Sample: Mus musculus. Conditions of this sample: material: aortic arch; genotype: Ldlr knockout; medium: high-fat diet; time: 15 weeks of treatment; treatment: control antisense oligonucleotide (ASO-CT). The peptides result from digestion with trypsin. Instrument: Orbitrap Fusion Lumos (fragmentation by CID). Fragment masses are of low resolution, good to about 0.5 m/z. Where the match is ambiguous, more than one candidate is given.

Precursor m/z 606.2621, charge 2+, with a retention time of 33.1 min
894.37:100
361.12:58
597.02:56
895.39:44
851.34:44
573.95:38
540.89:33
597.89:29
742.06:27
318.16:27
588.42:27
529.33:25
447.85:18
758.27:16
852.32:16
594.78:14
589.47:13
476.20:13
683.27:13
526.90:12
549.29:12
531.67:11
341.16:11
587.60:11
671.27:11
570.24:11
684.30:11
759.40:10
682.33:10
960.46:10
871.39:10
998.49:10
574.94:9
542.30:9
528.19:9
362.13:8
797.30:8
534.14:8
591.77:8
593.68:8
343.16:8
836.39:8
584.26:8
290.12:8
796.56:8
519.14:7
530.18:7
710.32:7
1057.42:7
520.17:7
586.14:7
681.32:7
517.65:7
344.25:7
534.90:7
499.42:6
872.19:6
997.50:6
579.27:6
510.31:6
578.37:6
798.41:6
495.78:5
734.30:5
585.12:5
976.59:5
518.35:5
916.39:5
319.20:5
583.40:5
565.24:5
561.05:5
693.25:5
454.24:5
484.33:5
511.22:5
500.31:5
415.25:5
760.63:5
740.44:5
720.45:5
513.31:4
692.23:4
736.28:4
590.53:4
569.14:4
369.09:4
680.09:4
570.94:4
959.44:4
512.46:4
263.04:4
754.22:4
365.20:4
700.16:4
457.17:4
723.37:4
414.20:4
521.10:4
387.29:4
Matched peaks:
361.12 → y(2) +WR
476.20 → y(3) +D
710.32 → y(5) +SM[Oxidation]
797.30 → y(6) +S
894.37 → y(7) +P
447.85 → y(7)++
1057.42 → y(8) +Y
529.33 → y(8)++
318.16 → b(3) +GPY
415.25 → b(4) +P
736.28 → b(7) +SSM[Oxidation]
851.34 → b(8) +D
343.16 → y(2)-H2O
693.25 → y(5)-NH3
290.12 → a(3)
387.29 → a(4)
597.02 → p-H2O++
362.13 → y(2) 13C
798.41 → y(6) 13C
852.32 → b(8) 13C
895.39 → y(7) 13C
Match: GPYPSSM[Oxidation]DWR
ID confidence: confident, 99%
Molecular formula: C53H74N14O17S; Theoretical neutral mass: 1210.5077 Da; Matched intensity: 41%; Bonds covered: 6 of 9; Source protein: Pro-cathepsin H (Ctsh, P49935); Taxon: Mus musculus; Peptide ends: one end was not made by the enzyme; Order not fixed by the main ion series: G1-P2, S6-M7, W9-R10